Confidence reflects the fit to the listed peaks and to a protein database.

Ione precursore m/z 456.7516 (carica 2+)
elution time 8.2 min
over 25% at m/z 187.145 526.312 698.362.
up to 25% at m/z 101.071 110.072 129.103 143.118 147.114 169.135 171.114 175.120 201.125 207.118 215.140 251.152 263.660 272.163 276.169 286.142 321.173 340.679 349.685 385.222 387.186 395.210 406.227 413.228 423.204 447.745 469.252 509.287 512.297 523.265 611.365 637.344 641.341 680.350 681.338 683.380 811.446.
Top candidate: TLGDIHTR
P(correct): 0.99
Mods: none
Elemental formula: C38H65N13O13
Calculated monoisotopic mass: 911.4825 Da
Backbone bonds with an ion: 7 of 7
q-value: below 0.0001
Organism: Acididesulfobacillus acetoxydans
Residues the ladder does not order: none
Ion assignments: {"110.07": "imm. H", "143.12": "int LG-CO", "171.11": "int LG", "175.12": "y1", "187.15": "a2", "215.14": "b2", "251.15": "int IH", "263.66": "y4^2+", "272.16": "b3", "276.17": "y2", "286.14": "int LGD", "321.17": "y5^2+", "340.68": "y6-H2O^2+", "349.69": "y6^2+", "387.19": "b4", "406.23": "y7^2+", "413.23": "y3", "423.20": "int GDIH", "447.75": "precursor-H2O^2+", "509.29": "y4-NH3", "526.31": "y4", "641.34": "y5", "680.35": "y6-H2O", "681.34": "y6-NH3", "698.36": "y6", "811.45": "y7"}

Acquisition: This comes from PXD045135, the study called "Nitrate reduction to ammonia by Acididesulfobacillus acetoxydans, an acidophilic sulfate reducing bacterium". The sample analysed here came from Acididesulfobacillus acetoxydans. Protein digestion was performed with trypsin. Acquired on Orbitrap Exploris 480 with HCD.